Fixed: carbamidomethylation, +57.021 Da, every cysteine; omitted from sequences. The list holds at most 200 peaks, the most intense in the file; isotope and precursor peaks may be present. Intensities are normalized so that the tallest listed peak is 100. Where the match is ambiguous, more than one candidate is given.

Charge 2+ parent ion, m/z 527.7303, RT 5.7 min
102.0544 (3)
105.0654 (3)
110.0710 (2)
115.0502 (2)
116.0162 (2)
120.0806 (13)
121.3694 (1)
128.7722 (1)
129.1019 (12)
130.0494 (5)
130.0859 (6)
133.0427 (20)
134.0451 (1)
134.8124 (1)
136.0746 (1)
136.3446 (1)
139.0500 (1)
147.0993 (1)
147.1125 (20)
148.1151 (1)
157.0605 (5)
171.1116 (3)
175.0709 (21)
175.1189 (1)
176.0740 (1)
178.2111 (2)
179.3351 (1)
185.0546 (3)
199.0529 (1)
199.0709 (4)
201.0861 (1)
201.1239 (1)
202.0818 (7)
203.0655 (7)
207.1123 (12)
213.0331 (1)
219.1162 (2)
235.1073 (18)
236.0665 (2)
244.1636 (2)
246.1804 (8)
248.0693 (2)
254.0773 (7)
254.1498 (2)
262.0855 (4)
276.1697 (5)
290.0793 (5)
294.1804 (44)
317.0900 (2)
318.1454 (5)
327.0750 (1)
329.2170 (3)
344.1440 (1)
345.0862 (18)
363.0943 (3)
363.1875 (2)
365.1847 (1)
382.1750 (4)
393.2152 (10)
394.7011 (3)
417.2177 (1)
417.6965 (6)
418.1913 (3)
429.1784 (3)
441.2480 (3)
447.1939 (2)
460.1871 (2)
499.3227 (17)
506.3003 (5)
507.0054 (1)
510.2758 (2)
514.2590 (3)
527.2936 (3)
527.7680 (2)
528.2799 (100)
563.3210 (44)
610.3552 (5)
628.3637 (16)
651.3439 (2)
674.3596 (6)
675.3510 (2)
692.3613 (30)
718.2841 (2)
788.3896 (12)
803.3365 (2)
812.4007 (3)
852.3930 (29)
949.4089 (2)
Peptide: DSCEGLM[Oxidation]VK
Estimated confidence: high
Elemental formula: C41H71N11O17S2 | Theoretical neutral mass: 1053.4471 Da
Annotation: imm E (102.05), y1-H2O (129.10), y1-NH3 (130.09), imm C(cam) (133.04), imm C(cam) iso1 (134.05), y1 (147.11), y1 iso1 (148.12), int GL (171.11), a2 (175.07), a2 iso1 (176.07), b2-H2O (185.05), b2 (203.07), y2 (246.18), int SC (248.07), int CE-CO (262.09), int CE (290.08), int GLM[Oxidation] (318.15), y3-CH4SO (329.22), b3-H2O (345.09), b3 (363.09), y3 (393.22), int GLM[Oxidation]V (417.22), y7-H2O++ (417.70), y7-NH3++ (418.19), int CEGL (460.19), y5-CH4SO (499.32), y4 (506.30), y5 (563.32), y6-CH4SO (628.36), y6 (692.36), y7-CH4SO (788.39), y7 (852.39)

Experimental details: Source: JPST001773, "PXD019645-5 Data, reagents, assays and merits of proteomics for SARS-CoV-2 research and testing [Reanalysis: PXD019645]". Deep-scale proteomes of cell line models used in SARS-CoV-2 research (Calu-3, Caco-2, ACE2-transfected A549, Vero E6) and proteome changes upon viral infection of Vero E6 cells, reanalysed here. Enzymatic digestion was performed using trypsin. For these measurements the instrument was Orbitrap Fusion Lumos.